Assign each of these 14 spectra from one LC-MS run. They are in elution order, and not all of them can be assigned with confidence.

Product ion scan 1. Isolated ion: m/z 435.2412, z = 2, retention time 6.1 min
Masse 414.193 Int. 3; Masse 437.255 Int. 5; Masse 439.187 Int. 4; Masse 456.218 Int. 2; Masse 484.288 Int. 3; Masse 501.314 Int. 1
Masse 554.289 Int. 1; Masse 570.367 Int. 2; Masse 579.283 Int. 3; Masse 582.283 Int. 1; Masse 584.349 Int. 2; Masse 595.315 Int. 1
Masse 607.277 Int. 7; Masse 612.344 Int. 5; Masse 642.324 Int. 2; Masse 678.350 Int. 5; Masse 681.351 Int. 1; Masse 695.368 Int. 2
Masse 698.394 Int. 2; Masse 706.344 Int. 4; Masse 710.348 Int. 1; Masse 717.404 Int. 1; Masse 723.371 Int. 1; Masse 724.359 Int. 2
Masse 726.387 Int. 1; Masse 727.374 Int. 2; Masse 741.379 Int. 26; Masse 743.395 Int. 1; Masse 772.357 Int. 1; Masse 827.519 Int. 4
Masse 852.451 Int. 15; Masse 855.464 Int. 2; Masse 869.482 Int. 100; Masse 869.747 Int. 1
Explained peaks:
439.187 → b3-NH3
456.218 → b3
570.367 → y5
607.277 → b5-NH3
706.344 → b6-NH3
723.371 → b6
869.482 → precursor
Peptide: C(+39.99)RRPAVK, 40%

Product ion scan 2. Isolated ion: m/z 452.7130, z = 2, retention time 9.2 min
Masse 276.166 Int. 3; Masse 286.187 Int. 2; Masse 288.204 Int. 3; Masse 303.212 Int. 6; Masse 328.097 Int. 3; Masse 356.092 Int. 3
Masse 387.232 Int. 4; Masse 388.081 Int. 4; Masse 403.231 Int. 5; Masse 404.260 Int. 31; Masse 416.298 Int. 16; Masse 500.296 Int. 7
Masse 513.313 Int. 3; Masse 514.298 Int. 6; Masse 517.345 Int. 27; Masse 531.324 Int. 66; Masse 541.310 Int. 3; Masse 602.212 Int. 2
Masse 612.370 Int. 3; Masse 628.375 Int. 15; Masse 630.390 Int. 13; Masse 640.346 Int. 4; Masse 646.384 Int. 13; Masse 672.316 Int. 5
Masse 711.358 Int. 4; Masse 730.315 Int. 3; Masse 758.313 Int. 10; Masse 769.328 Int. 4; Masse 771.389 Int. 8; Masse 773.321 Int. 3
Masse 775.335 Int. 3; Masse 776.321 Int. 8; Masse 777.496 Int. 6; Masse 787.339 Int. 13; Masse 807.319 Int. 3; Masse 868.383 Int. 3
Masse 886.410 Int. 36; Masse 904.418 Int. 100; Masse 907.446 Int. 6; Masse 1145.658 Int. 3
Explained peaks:
286.187 → y2-NH3
303.212 → y2
387.232 → y3-NH3
388.081 → b3
404.260 → y3
517.345 → y4
602.212 → b5
628.375 → y5-H2O
646.384 → y5
730.315 → a6
758.313 → b6
904.418 → precursor
Peptide: C(+39.99)DELTRK, 75%

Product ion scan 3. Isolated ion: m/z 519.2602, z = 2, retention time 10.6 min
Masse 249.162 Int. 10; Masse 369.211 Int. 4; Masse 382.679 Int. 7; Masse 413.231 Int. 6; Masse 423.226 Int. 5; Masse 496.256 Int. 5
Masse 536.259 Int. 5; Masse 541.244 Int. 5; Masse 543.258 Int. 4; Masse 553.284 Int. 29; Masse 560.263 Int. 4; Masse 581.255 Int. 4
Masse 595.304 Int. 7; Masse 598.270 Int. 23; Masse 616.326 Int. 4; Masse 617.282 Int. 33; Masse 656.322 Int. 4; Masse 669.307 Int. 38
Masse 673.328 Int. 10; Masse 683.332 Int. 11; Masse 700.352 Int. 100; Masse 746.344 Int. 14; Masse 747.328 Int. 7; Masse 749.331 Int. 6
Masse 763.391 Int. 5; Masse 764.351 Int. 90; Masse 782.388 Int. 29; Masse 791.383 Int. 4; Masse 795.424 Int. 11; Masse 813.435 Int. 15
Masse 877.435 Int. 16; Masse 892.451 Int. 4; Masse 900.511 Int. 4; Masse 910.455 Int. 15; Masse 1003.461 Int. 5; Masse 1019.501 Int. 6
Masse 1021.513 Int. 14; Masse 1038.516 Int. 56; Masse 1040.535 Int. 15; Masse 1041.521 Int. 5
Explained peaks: nothing assigned
Peptide: unidentified

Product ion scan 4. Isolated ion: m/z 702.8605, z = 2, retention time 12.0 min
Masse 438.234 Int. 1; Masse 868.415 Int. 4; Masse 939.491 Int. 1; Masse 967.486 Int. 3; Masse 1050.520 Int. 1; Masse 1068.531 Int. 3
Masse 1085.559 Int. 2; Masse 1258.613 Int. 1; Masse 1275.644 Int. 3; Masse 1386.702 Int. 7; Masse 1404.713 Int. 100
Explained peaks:
438.234 → y3
868.415 → b7
939.491 → a8
967.486 → b8
1050.520 → b9-H2O
1068.531 → b9
1258.613 → b10
1404.713 → precursor
Peptide: ELRPNEEVTW(+3.99)K, 40%

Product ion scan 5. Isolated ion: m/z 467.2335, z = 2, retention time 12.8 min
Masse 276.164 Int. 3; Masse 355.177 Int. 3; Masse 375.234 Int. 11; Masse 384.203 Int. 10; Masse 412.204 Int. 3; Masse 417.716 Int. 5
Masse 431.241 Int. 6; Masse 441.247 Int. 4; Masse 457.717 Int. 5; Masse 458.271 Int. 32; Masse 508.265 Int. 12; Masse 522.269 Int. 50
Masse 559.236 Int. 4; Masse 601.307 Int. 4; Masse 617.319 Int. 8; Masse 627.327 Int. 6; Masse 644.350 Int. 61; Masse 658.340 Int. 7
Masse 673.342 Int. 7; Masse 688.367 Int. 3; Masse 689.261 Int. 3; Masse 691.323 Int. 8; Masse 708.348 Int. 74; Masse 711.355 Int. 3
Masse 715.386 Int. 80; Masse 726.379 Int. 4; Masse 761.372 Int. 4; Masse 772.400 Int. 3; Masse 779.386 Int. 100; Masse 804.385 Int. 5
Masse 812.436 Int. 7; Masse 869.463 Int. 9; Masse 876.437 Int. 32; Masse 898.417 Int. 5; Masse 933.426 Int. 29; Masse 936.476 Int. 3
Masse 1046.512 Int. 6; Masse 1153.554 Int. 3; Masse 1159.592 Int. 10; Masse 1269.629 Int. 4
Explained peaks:
276.164 → y2
355.177 → internal-PAW
375.234 → y3
458.271 → y4-CH4SO
522.269 → y4
559.236 → b5
644.350 → y5-CH4SO
691.323 → y5-NH3
708.348 → y5
715.386 → y6-CH4SO
761.372 → y6-H2O
779.386 → y6
812.436 → y7-CH4SO
876.437 → y7
Peptide: GPAWM(+15.99)VTR, 99%

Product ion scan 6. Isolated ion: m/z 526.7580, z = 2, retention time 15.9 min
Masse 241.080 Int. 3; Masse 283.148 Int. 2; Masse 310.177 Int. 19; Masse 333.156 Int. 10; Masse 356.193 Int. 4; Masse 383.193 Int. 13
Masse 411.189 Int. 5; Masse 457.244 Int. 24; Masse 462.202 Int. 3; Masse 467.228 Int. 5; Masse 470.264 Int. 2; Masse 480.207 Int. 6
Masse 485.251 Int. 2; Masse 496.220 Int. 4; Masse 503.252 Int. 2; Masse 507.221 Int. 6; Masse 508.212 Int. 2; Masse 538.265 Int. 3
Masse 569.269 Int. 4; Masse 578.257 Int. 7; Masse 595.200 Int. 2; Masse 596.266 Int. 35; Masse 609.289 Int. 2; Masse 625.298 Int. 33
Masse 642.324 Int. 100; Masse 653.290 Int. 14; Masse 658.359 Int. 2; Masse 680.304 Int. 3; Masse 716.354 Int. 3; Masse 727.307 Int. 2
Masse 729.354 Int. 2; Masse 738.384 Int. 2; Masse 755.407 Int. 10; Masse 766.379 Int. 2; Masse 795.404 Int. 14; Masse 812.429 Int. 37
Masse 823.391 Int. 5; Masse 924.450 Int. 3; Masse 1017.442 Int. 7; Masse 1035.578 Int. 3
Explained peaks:
241.080 → b2
310.177 → y2
333.156 → internal-NAF
356.193 → internal-GLNA
383.193 → a4
411.189 → b4
457.244 → y3
496.220 → internal-NAFY
507.221 → b5-H2O
578.257 → b6-H2O
596.266 → b6
625.298 → y5-NH3
642.324 → y5
738.384 → y6-NH3
755.407 → y6
795.404 → y7-NH3
812.429 → y7
924.450 → y8-NH3
Peptide: (-18.01)-EEGLNAFYK, 75%

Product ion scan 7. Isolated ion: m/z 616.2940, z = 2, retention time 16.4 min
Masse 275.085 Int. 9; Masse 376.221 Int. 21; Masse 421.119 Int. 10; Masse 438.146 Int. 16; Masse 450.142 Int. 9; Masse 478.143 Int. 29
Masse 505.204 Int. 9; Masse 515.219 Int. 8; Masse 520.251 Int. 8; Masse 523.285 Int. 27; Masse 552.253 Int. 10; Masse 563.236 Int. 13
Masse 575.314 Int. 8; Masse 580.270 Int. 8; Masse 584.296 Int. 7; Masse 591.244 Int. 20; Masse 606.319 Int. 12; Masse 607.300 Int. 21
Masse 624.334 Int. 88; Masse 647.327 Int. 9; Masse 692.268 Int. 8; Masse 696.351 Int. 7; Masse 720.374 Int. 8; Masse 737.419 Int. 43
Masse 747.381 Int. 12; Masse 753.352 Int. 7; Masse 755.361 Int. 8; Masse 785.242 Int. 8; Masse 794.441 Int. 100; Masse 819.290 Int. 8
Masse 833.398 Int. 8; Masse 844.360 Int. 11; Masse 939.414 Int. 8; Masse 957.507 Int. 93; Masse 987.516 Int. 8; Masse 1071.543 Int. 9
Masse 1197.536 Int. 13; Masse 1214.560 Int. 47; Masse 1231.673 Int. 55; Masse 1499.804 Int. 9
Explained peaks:
275.085 → b2
376.221 → y3
421.119 → b3-NH3
438.146 → b3
478.143 → b4-NH3
523.285 → y4
606.319 → y5-H2O
607.300 → y5-NH3
624.334 → y5
692.268 → b6-NH3
737.419 → y6
794.441 → y7
939.414 → b8-H2O
957.507 → y8
1071.543 → y9
Peptide: C(+57.02)NYGLTFTQK, 99%

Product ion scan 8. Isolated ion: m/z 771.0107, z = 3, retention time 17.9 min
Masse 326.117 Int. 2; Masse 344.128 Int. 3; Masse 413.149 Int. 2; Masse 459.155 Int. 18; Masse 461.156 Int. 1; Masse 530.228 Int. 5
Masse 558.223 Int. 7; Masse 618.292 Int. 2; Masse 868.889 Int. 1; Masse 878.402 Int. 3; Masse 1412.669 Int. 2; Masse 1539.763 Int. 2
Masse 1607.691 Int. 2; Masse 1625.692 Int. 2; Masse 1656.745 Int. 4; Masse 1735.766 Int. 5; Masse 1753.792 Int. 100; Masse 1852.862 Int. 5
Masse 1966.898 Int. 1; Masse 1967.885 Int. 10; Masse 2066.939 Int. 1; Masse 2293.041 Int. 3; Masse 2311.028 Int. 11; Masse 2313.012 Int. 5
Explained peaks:
326.117 → b3-H2O
344.128 → b3
459.155 → b4
530.228 → a5
558.223 → b5
868.889 → y15-NH3^2
1412.669 → y12
1656.745 → y14
1753.792 → y15
1852.862 → y16
1967.885 → y17
2066.939 → y18
Peptide: C(+39.99)TVDVPEDLREAC(+57.02)ANENAHK, 40%

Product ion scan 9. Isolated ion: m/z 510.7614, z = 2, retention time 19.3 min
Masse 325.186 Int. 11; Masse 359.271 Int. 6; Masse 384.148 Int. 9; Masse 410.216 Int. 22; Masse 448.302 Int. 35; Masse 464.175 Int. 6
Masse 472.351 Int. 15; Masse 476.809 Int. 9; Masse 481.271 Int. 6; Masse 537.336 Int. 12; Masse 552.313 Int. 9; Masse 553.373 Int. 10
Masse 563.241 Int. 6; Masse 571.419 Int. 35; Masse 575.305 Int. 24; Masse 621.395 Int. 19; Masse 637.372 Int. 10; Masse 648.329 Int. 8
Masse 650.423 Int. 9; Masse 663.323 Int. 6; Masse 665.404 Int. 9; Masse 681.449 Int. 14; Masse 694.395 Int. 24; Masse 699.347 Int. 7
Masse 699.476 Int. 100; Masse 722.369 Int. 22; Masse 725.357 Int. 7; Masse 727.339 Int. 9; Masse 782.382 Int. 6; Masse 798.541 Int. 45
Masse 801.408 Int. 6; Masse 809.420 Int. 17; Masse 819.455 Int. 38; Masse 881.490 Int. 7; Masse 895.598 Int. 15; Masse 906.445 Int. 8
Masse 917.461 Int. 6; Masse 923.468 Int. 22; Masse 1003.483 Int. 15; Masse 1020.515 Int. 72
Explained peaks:
384.148 → b4
464.175 → b5-NH3
563.241 → b6-NH3
637.372 → y5
694.395 → y6
699.347 → a7
727.339 → b7
809.420 → y7
906.445 → y8-NH3
923.468 → y8
1020.515 → precursor
Peptide: PNDGPVFFK, 99%

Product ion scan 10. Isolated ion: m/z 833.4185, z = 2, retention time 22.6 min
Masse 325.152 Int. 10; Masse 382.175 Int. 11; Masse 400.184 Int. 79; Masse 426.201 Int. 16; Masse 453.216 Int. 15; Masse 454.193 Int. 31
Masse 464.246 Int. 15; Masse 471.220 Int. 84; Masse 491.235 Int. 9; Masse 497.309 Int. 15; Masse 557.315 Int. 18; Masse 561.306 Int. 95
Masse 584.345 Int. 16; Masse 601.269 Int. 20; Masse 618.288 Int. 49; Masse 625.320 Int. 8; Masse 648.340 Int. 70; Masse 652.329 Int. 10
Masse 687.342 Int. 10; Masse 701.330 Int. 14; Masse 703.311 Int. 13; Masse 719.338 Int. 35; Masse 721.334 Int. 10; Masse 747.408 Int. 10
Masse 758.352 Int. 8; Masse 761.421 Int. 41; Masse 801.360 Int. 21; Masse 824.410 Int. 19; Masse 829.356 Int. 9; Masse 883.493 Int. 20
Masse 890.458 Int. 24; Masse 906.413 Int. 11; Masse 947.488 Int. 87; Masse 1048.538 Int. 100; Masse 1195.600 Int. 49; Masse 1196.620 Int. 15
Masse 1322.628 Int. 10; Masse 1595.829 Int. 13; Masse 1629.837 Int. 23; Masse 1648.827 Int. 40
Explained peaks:
325.152 → b3-H2O
382.175 → b4-H2O
400.184 → b4
453.216 → b5-H2O
454.193 → b5-NH3
471.220 → b5
561.306 → y5
601.269 → b6-NH3
618.288 → b6
625.320 → y12-NH3^2
648.340 → y6
701.330 → b7-H2O
719.338 → b7
758.352 → b8-H2O
761.421 → y7
824.410 → precursor-H2O^2
890.458 → y8
947.488 → y9
1048.538 → y10
1195.600 → y11
Peptide: (+27.99)-VTNGAFTGEISP(+15.99)GMIK, 45% or (+27.99)-VTNGAFTGEISPGM(+15.99)IK, 40%
Positional isomers that this scan does not fully resolve.

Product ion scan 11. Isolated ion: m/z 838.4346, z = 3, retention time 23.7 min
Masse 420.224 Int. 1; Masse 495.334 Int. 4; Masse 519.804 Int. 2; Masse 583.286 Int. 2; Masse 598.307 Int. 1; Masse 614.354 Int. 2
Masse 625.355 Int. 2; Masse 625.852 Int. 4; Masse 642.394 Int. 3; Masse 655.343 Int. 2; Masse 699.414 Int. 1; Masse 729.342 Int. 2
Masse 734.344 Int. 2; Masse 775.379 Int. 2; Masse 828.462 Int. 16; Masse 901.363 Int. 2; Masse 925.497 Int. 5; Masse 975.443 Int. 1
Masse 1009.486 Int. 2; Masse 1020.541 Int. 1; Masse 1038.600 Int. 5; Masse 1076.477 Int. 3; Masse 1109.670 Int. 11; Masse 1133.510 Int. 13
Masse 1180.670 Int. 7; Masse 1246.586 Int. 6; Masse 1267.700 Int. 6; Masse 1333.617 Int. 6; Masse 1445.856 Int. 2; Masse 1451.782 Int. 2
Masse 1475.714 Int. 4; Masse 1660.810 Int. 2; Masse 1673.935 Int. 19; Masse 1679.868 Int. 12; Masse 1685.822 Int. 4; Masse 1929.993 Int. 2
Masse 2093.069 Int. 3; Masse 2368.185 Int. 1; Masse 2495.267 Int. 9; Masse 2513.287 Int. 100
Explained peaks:
420.224 → y3
495.334 → b5
519.804 → b10^2
583.286 → y4
625.355 → b13-H2O^2
625.852 → b13-NH3^2
642.394 → b6
699.414 → b7
729.342 → y14-H2O^2
828.462 → b8
925.497 → b9
975.443 → y8
1038.600 → b10
1076.477 → y9
1133.510 → y10
1180.670 → b12
1246.586 → y11
1267.700 → b13
1333.617 → y12
1475.714 → y14
1685.822 → y16
2368.185 → y23-NH3
2513.287 → precursor
Peptide: KGPLVFGEPIAASLGTD(-18.01)GTHYWSK, 40% or KGPLVFGEPIAASLGTDGT(-18.01)HYWSK, 35% or KGPLVFGEPIAASLGT(-18.01)DGTHYWSK, 10%
Positional isomers that this scan does not fully resolve.

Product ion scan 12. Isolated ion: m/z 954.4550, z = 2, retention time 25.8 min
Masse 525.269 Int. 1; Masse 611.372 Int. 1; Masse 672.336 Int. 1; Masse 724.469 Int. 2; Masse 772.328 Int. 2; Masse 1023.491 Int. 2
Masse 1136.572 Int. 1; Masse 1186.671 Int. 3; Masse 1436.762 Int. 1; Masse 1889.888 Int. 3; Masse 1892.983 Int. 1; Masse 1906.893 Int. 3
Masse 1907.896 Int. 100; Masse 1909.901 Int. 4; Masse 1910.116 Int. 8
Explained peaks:
525.269 → y4
672.336 → y5
772.328 → b7
1023.491 → y8
1136.572 → y9
1907.896 → precursor
Peptide: C(+57.02)LQ(-17.03)STQAIHDVFSQYK, 20% or C(+57.02)LQSTQ(-17.03)AIHDVFSQYK, 20%
Positional isomers that this scan does not fully resolve.

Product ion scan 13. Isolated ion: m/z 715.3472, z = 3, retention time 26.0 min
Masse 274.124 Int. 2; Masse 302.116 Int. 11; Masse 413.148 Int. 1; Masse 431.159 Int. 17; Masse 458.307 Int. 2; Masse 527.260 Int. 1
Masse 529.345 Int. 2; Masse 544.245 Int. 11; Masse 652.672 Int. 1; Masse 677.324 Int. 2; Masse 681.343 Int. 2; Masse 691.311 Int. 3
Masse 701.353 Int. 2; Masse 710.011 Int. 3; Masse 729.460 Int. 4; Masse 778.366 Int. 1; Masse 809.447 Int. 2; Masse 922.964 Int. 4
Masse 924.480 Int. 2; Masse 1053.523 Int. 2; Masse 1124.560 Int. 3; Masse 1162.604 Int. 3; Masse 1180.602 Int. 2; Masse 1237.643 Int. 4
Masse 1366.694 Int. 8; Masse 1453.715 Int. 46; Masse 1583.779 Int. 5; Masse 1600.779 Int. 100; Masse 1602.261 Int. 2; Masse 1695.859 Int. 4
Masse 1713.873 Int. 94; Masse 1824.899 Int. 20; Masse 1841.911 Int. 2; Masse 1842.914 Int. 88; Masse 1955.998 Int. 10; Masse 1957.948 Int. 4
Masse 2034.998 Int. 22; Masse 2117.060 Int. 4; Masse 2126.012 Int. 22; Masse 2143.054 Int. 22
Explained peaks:
274.124 → a2
302.116 → b2
413.148 → b3-H2O
431.159 → b3
527.260 → y8^2
544.245 → b4
652.672 → y16^3
691.311 → b5
809.447 → y6
924.480 → y7
1053.523 → y8
1124.560 → y9
1237.643 → y10
1366.694 → y11
1453.715 → y12
1600.779 → y13
1695.859 → y14-H2O
1713.873 → y14
1824.899 → y15-H2O
1842.914 → y15
1955.998 → y16
Peptide: (+27.99)-C(+57.02)LELFSELAEDKENYKK, 85%

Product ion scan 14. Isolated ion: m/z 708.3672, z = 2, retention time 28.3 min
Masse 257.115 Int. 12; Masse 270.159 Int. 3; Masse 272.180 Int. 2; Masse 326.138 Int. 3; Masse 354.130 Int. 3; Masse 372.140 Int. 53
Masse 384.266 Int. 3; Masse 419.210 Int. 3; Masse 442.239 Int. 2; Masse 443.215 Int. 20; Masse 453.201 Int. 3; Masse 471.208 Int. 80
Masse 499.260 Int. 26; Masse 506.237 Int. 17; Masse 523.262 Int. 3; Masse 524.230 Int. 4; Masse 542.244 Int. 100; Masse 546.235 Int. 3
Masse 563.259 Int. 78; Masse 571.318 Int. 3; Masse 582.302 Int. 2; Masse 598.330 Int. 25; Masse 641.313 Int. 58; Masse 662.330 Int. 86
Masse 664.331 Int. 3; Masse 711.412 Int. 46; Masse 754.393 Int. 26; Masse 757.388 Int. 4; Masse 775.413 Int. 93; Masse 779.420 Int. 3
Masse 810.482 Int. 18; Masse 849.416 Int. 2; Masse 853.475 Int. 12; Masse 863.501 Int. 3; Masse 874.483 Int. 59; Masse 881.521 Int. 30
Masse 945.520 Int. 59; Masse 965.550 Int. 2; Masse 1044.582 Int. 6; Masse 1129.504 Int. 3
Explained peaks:
257.115 → b2
354.130 → b3-H2O
372.140 → b3
419.210 → y3
442.239 → y4-CH4SO
443.215 → a4
453.201 → b4-H2O
471.208 → b4
499.260 → y5-CH4SO
506.237 → y4
524.230 → b5-H2O
542.244 → b5
546.235 → y5-NH3
563.259 → y5
598.330 → y6-CH4SO
641.313 → b6
662.330 → y6
711.412 → y7-CH4SO
754.393 → b7
775.413 → y7
810.482 → y8-CH4SO
853.475 → b8
874.483 → y8
881.521 → y9-CH4SO
945.520 → y9
1044.582 → y10
Peptide: (+27.99)-DLDVAVLVGSM(+15.99)PR, 80% or (+27.99)-DLDVAVLVGSMP(+15.99)R, 5%
Positional isomers that this scan does not fully resolve.

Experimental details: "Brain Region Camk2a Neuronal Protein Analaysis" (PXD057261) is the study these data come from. Species sampled: Mus musculus. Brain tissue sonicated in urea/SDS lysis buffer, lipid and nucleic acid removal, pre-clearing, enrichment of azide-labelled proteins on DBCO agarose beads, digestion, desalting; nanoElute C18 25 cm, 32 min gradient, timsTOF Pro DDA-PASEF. The sample: extract: BONCAT-labelled protein enrichment (DBCO beads). The peptides come from proteins digested with trypsin. Spectra from timsTOF Pro.